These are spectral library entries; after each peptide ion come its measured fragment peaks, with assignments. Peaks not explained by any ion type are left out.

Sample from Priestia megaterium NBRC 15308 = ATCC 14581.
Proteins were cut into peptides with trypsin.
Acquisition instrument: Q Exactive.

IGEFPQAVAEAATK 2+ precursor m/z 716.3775
101.071 : 4.8 "imm Q"
102.055 : 22.0 "imm E"
120.081 : 41.4 "imm F"
129.102 : 14.7 "y1-H2O"
130.086 : 7.6 "y1-NH3"
143.118 : 11.6 "a2"
147.113 : 11.2 "y1"
171.113 : 90.2 "b2"
187.071 : 23.5 "int(GE)"
198.124 : 8.0 "int(PQ-CO)"
201.087 : 5.9 "int(AE)"
226.118 : 55.1 "int(PQ)"
230.150 : 6.4 "y2-H2O"
248.160 : 17.7 "y2"
249.123 : 7.1 "int(EF-CO)"
272.124 : 12.5 "int(AEA)"
272.158 : 23.7 "a3"
277.118 : 37.1 "int(EF)"
297.156 : 40.2 "int(PQA)"
300.155 : 67.9 "b3"
319.197 : 12.6 "y3"
334.139 : 41.3 "int(GEF)"
343.161 : 4.4 "int(AEAA)"
371.192 : 3.8 "int(AVAE)"
390.234 : 29.2 "y4"
396.224 : 18.1 "int(PQAV)"
419.229 : 9.5 "a4"
447.224 : 5.4 "b4"
467.262 : 6.9 "int(PQAVA)"
501.265 : 7.6 "y5-H2O"
519.277 : 14.3 "y5"
590.314 : 35.4 "y6"
596.303 : 11.0 "int(PQAVAE)"
689.382 : 25.1 "y7"
760.419 : 51.2 "y8"
870.466 : 11.7 "y9-H2O"
871.451 : 13.2 "y9-NH3"
888.477 : 11.5 "y9"
967.516 : 7.0 "y10-H2O"
968.505 : 17.0 "y10-NH3"
985.530 : 100.0 "y10"
1132.599 : 7.3 "y11"
Probability: 99%

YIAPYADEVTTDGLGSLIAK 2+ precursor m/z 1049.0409
147.113 : 13.7 "y1"
169.097 : 13.7 "int(AP)"
200.139 : 8.5 "y2-H2O"
207.113 : 5.7 "int(YA-CO)"
218.150 : 30.8 "y2"
233.128 : 100.0 "int(PY-CO)"
235.108 : 5.5 "int(YA)"
240.134 : 10.4 "int(LGS-H2O)"
245.077 : 9.3 "int(DE)"
249.159 : 96.5 "a2"
258.145 : 7.6 "int(LGS)"
261.123 : 77.9 "int(PY)"
277.154 : 59.3 "b2"
316.114 : 7.9 "int(ADE)"
331.234 : 22.7 "y3"
332.160 : 64.8 "int(APY)"
344.146 : 7.2 "int(DEV)"
348.190 : 11.0 "b3"
350.135 : 12.4 "int(YAD)"
371.229 : 5.0 "int(LGSL)"
403.196 : 9.2 "int(APYA)"
415.183 : 5.2 "int(ADEV)"
444.317 : 14.6 "y4"
447.187 : 90.3 "int(PYAD)"
479.178 : 4.6 "int(YADE)"
531.348 : 14.2 "y5"
576.231 : 28.9 "int(PYADE)"
588.372 : 36.0 "y6"
608.302 : 6.8 "b5"
675.296 : 16.4 "int(PYADEV)"
701.454 : 6.2 "y7"
758.475 : 81.7 "y8"
873.502 : 17.7 "y9"
974.555 : 25.0 "y10"
1057.596 : 5.6 "y11-H2O"
1075.598 : 80.5 "y11"
1174.670 : 27.0 "y12"
1303.712 : 16.4 "y13"
1418.744 : 9.1 "y14"
1489.777 : 9.9 "y15"
1490.768 : 11.1 "y15 isotope"
Probability: 99%

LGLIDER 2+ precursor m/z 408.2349
86.097 : 100.0 "imm L/I"
143.118 : 4.5 "a2"
171.113 : 5.3 "b2"
175.119 : 3.2 "y1"
284.197 : 1.0 "b3"
304.161 : 8.5 "y2"
419.189 : 2.0 "y3"
Probability: 98%